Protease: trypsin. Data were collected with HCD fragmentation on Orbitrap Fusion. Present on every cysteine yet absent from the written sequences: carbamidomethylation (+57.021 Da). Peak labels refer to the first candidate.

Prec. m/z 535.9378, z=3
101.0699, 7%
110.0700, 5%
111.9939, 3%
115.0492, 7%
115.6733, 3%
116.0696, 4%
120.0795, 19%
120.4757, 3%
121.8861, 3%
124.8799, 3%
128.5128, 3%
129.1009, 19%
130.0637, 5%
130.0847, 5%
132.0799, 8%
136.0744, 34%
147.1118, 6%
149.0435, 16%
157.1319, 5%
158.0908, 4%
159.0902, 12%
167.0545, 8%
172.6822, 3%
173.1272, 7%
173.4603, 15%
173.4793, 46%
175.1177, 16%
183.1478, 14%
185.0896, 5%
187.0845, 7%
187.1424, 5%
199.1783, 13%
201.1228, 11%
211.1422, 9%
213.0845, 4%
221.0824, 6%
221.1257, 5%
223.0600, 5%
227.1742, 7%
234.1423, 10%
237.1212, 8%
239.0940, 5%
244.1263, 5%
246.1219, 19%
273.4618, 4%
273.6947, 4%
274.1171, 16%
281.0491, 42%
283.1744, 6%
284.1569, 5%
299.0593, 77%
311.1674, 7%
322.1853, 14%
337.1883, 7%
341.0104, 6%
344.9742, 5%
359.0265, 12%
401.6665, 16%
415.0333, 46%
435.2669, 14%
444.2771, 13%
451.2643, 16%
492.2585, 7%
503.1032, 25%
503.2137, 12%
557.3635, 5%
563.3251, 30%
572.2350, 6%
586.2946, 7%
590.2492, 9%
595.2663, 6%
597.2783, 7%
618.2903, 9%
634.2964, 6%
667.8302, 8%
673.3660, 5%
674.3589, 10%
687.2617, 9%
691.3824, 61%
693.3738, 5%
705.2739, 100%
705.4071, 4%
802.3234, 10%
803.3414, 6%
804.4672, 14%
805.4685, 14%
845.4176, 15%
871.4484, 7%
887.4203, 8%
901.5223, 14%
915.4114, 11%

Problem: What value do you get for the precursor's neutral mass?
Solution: Computed: 1604.792 Da. Method: (m/z − 1.00728) × 3.

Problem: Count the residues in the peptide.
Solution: A total of 14 residues.

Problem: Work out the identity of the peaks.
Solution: 175.12 (y(1) +R) | 322.19 (y(2) +F) | 435.27 (y(3) +L) | 563.33 (y(4) +Q) | 691.38 (y(5) +Q) | 804.47 (y(6) +L) | 901.52 (y(7) +P) | 451.26 (y(7)^2+) | 503.21 (b(5)) | 590.25 (b(6) +S) | 705.27 (b(7) +D) | 802.32 (b(8) +P) | 401.67 (b(8)^2+) | 915.41 (b(9) +L) | 158.09 (y(1)-NH3) | 674.36 (y(5)-NH3) | 572.24 (b(6)-H2O) | 687.26 (b(7)-H2O) | 634.30 (b(12)-NH3^2+) | 887.42 (a(9)) | 101.07 (immonium Q) | 120.08 (immonium F) | 805.47 (y(6) iso1)

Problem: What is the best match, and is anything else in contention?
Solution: RGSSDSDPLQQLFR (99%)